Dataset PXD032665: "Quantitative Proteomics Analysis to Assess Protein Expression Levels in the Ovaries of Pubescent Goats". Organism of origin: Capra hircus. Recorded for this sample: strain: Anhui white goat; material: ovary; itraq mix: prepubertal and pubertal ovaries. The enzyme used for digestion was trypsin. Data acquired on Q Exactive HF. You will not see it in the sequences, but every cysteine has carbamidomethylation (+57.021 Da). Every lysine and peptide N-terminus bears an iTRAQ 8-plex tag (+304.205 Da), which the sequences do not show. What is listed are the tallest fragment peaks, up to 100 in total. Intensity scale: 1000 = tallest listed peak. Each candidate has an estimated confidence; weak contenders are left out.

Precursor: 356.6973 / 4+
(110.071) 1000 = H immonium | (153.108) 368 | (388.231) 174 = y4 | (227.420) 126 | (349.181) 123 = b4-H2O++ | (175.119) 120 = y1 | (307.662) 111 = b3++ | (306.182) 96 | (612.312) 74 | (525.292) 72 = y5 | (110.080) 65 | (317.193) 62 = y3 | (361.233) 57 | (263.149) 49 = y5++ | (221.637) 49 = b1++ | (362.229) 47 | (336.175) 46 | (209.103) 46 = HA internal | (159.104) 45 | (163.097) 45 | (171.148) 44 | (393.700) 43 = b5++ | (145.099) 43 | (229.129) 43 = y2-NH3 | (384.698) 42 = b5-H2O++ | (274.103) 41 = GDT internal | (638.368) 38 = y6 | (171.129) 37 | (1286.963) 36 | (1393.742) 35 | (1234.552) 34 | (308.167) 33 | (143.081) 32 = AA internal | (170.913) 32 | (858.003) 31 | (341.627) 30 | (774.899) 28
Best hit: HGDTALHAAAR - 99%
Mods: only the fixed ones | Calculated monoisotopic mass: 1422.7635 Da | Error: -2.4 ppm